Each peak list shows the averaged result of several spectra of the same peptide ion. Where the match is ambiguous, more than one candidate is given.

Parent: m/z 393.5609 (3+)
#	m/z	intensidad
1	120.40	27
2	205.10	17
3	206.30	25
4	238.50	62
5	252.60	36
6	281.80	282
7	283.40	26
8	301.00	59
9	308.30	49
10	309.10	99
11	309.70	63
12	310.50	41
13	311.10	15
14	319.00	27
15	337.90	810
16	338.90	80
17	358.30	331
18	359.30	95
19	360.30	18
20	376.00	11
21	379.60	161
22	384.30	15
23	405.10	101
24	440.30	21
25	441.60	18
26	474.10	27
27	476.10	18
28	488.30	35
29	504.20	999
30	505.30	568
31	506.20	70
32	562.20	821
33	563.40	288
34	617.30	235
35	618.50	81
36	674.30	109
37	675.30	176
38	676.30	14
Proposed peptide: HGIPVIGFGPGK
Chance of being right: 99%
Mods: none; Formula: C56H87N15O13; Theoretical neutral mass: 1177.6608 Da; Matched intensity: 70%; Bonds covered: 6 of 11; From protein: Uncharacterized protein YgeY (ygeY, P65807); Position in protein: 358-369
Assignments:
252.60: b5^2+
281.80: y6^2+
301.00: y3
309.10: b6^2+
337.90: b7^2+ or y7^2+
358.30: y4
359.30: y4 isotope
405.10: b4
504.20: b5
562.20: y6
617.30: b6
674.30: b7
675.30: y7
676.30: y7 isotope

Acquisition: Species sampled: Escherichia coli. Fragmentation method: CID. Fragment masses are of low resolution, good to about 0.5 m/z.